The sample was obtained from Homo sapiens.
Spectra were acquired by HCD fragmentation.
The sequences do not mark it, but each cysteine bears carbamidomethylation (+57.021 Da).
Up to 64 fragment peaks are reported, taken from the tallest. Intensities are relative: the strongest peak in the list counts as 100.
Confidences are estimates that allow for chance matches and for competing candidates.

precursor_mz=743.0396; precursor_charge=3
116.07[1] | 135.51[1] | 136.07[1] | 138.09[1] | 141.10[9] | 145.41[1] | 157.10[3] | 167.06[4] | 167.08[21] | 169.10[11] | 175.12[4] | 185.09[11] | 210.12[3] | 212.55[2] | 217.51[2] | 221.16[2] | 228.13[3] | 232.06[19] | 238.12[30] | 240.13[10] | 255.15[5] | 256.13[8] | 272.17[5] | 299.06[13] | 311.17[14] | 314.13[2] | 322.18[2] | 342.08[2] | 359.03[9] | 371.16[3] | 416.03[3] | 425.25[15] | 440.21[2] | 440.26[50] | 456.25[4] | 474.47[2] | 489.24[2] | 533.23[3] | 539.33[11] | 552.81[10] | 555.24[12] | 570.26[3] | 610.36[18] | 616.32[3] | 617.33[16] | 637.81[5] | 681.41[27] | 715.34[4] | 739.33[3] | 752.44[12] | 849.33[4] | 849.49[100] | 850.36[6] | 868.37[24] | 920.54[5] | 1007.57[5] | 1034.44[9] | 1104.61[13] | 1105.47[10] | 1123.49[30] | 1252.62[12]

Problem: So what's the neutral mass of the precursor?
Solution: It comes to 2226.097 Da, via (m/z − 1.00728) × 3.

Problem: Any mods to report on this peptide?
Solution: No.

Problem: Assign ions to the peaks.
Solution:
mz,ion
175.12,y1
272.17,y2
440.26,y4
539.33,y5
610.36,y6
681.41,y7
752.44,y8
849.49,y9
425.25,y9(2+)
920.54,y10
1007.57,y11
1104.61,y12
552.81,y12(2+)
555.24,b6
739.33,b8
868.37,b9
1123.49,b12
255.15,y2-NH3
850.36,b9-H2O
1034.44,b11-H2O
1105.47,b12-H2O
185.09,a2
141.10,int AP-CO
169.10,int AP
238.12,int GPT-H2O
240.13,int APA
256.13,int GPT
311.17,int APAA
314.13,int PSE

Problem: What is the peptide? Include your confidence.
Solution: DPSGPTPSEPSAPSAPAAAVPAPR (confident, 99%)

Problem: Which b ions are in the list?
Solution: b6, b8, b9 and b12.

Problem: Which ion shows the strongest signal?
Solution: The signal at m/z 849.49 is annotated y9: the last 9 residues (PAAAVPAPR), charge 1+.

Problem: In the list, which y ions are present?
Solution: y1, y2, y4, y5, y6, y7, y8, y9, y10, y11 and y12.